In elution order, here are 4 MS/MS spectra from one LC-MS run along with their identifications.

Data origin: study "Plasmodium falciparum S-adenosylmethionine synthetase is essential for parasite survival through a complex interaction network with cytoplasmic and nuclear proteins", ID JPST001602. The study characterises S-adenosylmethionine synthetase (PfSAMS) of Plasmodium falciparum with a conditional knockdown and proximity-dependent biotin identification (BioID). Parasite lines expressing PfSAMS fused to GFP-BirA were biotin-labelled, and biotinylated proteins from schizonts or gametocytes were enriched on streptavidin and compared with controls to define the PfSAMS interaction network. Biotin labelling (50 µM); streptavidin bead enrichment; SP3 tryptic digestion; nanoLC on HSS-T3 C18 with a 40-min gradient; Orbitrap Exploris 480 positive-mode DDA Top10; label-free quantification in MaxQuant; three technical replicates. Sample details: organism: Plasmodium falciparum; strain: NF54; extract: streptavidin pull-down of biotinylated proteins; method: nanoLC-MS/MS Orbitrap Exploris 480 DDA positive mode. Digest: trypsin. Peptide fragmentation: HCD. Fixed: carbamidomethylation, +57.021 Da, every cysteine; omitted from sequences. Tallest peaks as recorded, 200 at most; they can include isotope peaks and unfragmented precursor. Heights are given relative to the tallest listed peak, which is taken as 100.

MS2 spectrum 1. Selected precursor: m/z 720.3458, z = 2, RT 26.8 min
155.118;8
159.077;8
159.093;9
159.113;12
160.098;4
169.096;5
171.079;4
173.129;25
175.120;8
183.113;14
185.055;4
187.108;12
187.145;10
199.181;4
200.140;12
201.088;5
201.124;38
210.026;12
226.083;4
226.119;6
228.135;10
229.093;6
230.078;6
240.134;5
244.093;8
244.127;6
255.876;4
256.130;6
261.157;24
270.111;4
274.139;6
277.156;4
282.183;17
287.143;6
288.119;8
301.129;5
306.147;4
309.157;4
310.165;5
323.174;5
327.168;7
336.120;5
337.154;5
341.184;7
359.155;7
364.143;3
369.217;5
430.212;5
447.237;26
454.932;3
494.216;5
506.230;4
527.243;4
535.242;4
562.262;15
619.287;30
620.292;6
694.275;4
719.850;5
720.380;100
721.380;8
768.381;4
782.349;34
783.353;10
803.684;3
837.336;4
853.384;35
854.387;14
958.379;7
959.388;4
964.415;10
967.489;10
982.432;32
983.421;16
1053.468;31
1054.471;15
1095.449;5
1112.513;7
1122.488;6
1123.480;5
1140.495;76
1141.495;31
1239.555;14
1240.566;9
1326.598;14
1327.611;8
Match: LSVSAEAYGDWNK
Probability correct: 99%
Could also be: n/a
Intensity explained: 64%
Fragment ions:
* 159.077 = SA internal
* 159.093 = immonium W
* 159.113 = SV-CO internal
* 169.096 = SV-H2O internal
* 173.129 = a2
* 183.113 = b2-H2O
* 187.108 = SV internal
* 201.088 = AE internal
* 201.124 = b2
* 244.127 = y2-NH3
* 256.130 = SVS-H2O internal
* 261.157 = y2
* 270.111 = SAE-H2O internal
* 274.139 = SVS internal
* 282.183 = b3-H2O
* 288.119 = SAE internal
* 301.129 = WN internal
* 336.120 = YGD internal
* 359.155 = SAEA internal
* 369.217 = b4-H2O
* 430.212 = y3-NH3
* 447.237 = y3
* 527.243 = y9²⁺
* 562.262 = y4
* 619.287 = y5
* 620.292 = y5 13C
* 782.349 = y6
* 783.353 = y6 13C
* 853.384 = y7
* 854.387 = y7 13C
* 964.415 = y8-H2O
* 982.432 = y8
* 1053.468 = y9
* 1054.471 = y9 13C
* 1122.488 = y10-H2O
* 1140.495 = y10
* 1141.495 = y10 13C
* 1239.555 = y11
* 1240.566 = y11 13C
* 1326.598 = y12
* 1327.611 = y12 13C

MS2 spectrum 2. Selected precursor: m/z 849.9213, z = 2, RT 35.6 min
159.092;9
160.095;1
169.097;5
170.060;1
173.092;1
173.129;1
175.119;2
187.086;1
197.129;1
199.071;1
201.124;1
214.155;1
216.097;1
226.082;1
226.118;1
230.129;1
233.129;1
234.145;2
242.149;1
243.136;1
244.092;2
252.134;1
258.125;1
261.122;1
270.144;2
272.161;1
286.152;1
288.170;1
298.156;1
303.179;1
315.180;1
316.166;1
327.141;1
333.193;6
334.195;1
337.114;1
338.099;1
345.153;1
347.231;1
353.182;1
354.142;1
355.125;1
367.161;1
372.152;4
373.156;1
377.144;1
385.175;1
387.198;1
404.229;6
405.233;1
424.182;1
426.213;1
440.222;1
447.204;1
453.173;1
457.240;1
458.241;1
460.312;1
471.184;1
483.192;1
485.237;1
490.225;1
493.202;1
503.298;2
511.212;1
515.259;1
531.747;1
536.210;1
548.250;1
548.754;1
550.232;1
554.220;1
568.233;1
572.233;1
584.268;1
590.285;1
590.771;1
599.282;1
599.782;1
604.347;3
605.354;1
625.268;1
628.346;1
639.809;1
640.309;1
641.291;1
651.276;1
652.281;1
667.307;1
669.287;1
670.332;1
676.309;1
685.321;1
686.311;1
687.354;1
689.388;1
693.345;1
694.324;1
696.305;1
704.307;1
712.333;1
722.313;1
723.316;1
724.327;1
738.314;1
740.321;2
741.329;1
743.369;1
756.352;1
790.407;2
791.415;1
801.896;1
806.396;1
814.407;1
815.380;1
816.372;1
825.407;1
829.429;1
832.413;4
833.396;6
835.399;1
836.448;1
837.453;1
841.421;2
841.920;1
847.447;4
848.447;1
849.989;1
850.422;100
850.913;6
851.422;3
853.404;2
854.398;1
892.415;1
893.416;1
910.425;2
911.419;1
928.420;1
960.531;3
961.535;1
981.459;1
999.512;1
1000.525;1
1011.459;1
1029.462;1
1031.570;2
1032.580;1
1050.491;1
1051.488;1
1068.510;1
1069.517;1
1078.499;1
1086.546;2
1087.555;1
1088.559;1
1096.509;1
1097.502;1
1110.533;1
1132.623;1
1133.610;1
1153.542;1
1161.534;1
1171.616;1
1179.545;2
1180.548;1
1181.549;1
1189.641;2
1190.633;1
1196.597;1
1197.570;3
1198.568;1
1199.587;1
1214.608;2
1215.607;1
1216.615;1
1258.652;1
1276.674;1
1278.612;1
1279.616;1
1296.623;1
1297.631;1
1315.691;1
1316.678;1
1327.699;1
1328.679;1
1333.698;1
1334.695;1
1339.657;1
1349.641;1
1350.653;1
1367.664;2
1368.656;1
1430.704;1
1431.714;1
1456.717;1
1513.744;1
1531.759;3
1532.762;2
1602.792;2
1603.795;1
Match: NEQIQSYFNDLISK
Probability correct: 99%
Could also be: n/a
Intensity explained: 11%
Fragment ions:
* 216.097 = a2
* 226.082 = b2-H2O
* 234.145 = y2
* 244.092 = b2
* 347.231 = y3
* 354.142 = b3-H2O
* 355.125 = b3-NH3
* 372.152 = b3
* 373.156 = b3 13C
* 457.240 = a4
* 460.312 = y4
* 485.237 = b4
* 599.282 = y10-NH3²⁺
* 599.782 = y10-NH3²⁺ 13C
* 689.388 = y6
* 836.448 = y7
* 837.453 = y7 13C
* 841.421 = precursor-NH3²⁺
* 841.920 = precursor-NH3²⁺ 13C
* 999.512 = y8
* 1086.546 = y9
* 1087.555 = y9 13C
* 1088.559 = y9 13C2
* 1196.597 = y10-H2O
* 1197.570 = y10-NH3
* 1198.568 = y10-NH3 13C
* 1214.608 = y10
* 1215.607 = y10 13C
* 1216.615 = y10 13C2
* 1327.699 = y11

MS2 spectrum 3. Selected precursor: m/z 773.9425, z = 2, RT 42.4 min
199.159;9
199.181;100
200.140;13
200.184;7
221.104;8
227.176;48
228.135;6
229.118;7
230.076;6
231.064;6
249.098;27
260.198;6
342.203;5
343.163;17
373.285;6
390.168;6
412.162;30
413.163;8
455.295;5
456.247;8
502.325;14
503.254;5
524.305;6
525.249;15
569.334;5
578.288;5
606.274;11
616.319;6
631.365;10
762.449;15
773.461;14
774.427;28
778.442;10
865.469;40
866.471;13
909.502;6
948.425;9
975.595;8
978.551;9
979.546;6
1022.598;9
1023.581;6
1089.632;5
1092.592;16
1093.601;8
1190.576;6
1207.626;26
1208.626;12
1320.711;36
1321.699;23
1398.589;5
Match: IILDNISFEELIK
Probability correct: 99%
Could also be: n/a
Intensity explained: 62%
Fragment ions:
* 199.181 = a2
* 200.140 = NI-CO internal
* 200.184 = a2 13C
* 227.176 = b2
* 228.135 = NI internal
* 229.118 = LD internal
* 230.076 = DN internal
* 260.198 = y2
* 342.203 = ILD internal
* 343.163 = LDN internal
* 373.285 = y3
* 455.295 = b4
* 456.247 = ILDN internal
* 502.325 = y4
* 569.334 = b5
* 631.365 = y5
* 778.442 = y6
* 865.469 = y7
* 866.471 = y7 13C
* 978.551 = y8
* 1092.592 = y9
* 1093.601 = y9 13C
* 1190.576 = y10-NH3
* 1207.626 = y10
* 1208.626 = y10 13C
* 1320.711 = y11

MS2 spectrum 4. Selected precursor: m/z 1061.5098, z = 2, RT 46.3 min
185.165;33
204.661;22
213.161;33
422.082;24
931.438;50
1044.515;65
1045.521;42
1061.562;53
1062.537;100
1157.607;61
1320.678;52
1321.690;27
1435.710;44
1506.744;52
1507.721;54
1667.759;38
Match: IVENCADYIIFEFMTTR
Probability correct: 90%
Could also be: n/a
Intensity explained: 61%
Fragment ions:
* 185.165 = a2
* 213.161 = b2
* 931.438 = y7
* 1044.515 = y8
* 1045.521 = y8 13C
* 1157.607 = y9
* 1320.678 = y10
* 1321.690 = y10 13C
* 1435.710 = y11
* 1506.744 = y12